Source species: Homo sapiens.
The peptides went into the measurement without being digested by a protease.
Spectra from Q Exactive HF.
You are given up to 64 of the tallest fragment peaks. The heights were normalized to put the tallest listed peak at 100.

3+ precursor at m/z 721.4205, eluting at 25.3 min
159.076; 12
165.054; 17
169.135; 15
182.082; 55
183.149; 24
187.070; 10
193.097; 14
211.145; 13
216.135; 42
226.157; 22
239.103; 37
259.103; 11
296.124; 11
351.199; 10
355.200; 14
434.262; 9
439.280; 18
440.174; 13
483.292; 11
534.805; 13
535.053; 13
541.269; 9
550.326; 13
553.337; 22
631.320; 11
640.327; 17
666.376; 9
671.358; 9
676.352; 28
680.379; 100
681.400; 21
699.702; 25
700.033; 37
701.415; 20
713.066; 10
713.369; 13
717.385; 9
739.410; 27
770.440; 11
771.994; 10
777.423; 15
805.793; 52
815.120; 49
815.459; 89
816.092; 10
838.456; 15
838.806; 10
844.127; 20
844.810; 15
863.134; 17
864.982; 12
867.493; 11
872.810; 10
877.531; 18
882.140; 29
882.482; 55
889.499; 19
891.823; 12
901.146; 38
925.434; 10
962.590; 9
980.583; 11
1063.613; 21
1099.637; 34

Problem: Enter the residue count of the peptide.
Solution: 21 residues long.

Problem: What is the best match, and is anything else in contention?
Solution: GEPKEVVKPVPITSPAVSKVT, probability 0.99

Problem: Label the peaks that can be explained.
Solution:
mz,ion
159.076,a2
187.070,b2
355.200,internal EPK
434.262,y4
483.292,internal PAVSK
541.269,b5
550.326,y11++
553.337,internal PKEVV
640.327,b6
701.415,y7
739.410,b7
770.440,y8-H2O
815.459,b16++
864.982,b17++
867.493,b8
889.499,y9
1063.613,b10
1099.637,y11

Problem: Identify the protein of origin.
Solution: PDZ and LIM domain protein 5 (PDLIM5, Q96HC4), residues 98 to 118.

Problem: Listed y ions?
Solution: y4, y7, y9 and y11.

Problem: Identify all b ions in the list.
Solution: b2, b5, b6, b7, b8, b10, b16 and b17.